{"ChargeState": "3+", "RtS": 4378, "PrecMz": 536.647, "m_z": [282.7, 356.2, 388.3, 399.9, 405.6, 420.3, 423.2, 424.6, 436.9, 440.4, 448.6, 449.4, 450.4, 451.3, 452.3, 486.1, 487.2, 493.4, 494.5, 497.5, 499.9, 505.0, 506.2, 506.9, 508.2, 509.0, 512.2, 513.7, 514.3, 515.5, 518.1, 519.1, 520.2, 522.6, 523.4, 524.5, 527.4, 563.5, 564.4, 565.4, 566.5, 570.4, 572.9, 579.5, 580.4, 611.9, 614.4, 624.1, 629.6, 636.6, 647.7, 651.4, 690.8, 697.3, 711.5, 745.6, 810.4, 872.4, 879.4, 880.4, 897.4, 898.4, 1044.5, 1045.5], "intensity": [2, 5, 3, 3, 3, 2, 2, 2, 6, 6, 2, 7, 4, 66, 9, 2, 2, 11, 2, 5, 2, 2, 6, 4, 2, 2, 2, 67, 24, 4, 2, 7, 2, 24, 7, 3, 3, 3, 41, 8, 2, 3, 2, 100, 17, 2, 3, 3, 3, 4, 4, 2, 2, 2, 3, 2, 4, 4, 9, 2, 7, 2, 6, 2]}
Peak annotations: 399.9 -> y4^2 | 449.4 -> b5^2 | 451.3 -> y1 | 452.3 -> y1 isotope | 513.7 -> y6^2 or b6-H2O^2 | 522.6 -> b6^2 | 564.4 -> y2 | 565.4 -> y2 isotope | 579.5 -> b7^2 | 697.3 -> b3 | 711.5 -> y3 | 810.4 -> b4 | 879.4 -> b5-H2O | 897.4 -> b5 | 898.4 -> b5 isotope | 1044.5 -> b6 | 1045.5 -> b6 isotope
ID: [TMTpro]-NYDLSFLK[TMTpro]
Reliability: 0.99
Share of listed intensity explained: 66%
From protein: Epidermal growth factor receptor (EGFR, P00533)
Position in protein: 73-80
Organism: Homo sapiens
Precursor neutral mass: 1606.919 Da

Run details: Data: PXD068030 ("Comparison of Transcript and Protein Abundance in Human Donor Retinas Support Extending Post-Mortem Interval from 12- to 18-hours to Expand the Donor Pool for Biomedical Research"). Biological source: Homo sapiens. Sample conditions: material: retina (macular punch inferior to fovea); mixed in multiplex: post-mortem interval 12 h and 18 h, 7 donors; fraction: high pH fraction 31% acetonitrile. Digest: trypsin. Instrument: Orbitrap Eclipse, CID. Fragment m/z values are accurate only to about 0.5.